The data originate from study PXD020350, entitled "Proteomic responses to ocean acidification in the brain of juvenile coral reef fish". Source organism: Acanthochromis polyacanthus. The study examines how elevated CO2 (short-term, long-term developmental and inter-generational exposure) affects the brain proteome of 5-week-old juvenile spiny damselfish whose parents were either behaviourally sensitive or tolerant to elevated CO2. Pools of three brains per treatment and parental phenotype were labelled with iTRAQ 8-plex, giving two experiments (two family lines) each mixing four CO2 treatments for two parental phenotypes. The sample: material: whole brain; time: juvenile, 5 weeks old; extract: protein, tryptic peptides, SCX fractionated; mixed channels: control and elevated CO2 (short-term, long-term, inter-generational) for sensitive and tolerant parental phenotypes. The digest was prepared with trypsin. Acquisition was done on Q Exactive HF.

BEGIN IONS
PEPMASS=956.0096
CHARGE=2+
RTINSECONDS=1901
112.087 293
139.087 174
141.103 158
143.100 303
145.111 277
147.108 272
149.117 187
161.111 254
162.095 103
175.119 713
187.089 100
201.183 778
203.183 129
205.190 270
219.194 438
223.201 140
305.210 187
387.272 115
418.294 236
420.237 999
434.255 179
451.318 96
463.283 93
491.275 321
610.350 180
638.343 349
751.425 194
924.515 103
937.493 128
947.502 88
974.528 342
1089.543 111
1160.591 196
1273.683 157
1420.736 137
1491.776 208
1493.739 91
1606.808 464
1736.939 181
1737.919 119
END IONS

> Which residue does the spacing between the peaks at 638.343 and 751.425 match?
Subtraction gives 113.082, which matches the residue mass of leucine or isoleucine (L/I) (113.084).

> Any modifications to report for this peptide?
Yes. The peptide carries the following: an iTRAQ 8-plex tag on the N-terminus.

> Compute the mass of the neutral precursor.
Applying (m/z − 1.00728) × 2 yields 1910.005 Da.

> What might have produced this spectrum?
1. [iTRAQ8plex]-DAFLADNTGVSELVR 99%

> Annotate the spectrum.
420.237: b1
175.119: y1
638.343: b3
974.528: y9
491.275: b2
112.087: immonium R-17
1491.776: y14
1160.591: y11
751.425: b4
305.210: whole tag
610.350: a3
1273.683: y12
1420.736: y13
937.493: b6
387.272: y3
1089.543: y10
463.283: a2
947.502: p-17^2+

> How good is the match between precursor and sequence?
The error is -0.3 ppm relative to the theoretical m/z of 956.0099.

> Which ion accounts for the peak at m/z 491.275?
The peak at m/z 491.275 is assigned to b2, which represents the first 2 residues (DA), charge 1+.

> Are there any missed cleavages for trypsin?
No missed sites.